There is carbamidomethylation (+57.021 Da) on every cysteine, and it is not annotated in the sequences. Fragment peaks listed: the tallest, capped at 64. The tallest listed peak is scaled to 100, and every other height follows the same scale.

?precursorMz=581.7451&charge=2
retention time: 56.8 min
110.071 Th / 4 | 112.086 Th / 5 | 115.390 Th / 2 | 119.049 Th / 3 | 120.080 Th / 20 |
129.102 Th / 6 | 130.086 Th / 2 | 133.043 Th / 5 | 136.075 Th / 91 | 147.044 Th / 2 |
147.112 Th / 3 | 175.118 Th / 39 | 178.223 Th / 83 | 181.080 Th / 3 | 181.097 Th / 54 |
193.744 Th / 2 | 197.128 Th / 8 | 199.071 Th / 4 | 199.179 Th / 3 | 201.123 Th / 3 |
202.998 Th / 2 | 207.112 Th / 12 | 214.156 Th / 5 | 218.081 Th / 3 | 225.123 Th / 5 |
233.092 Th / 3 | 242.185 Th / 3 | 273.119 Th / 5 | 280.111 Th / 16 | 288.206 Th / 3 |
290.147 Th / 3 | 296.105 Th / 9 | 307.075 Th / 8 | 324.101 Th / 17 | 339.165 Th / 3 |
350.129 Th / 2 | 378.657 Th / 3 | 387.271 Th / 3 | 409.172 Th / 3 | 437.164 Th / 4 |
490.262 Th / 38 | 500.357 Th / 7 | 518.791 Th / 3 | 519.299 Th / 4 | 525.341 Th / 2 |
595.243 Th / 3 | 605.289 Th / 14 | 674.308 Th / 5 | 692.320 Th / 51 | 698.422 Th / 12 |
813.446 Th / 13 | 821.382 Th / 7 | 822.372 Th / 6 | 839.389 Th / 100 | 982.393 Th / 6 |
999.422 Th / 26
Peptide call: YCFSDSLDR - 99%
Mods: only the fixed ones
Calculated mass: 1161.4761 Da
Error: -0.4 ppm
Intensity explained: 60%
Bonds covered: 7 of 8
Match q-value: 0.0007
Measured neutral mass: 1161.476 Da
Order not fixed by the main ion series: S6-L7
Identified fragments: 839.389 y7, 136.075 immonium Y, 692.320 y6, 175.118 y1, 490.262 y4, 999.422 y8, 120.080 immonium F, 324.101 b2, 605.289 y5, 296.105 a2, 821.382 y7-H2O, 982.393 y8-NH3, 133.043 immonium C(cam), 674.308 y6-H2O, 273.119 y2-NH3, 112.086 immonium R-NH3, 437.164 internal FSDS, 201.123 internal SL, 290.147 y2

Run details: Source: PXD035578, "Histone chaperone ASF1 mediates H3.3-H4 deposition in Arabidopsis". The sample derives from Arabidopsis thaliana. Sample conditions: strain: Col-0; method: IP-MS, 140 min gradient, Orbitrap. Cleaved with trypsin. Ions fragmented via HCD.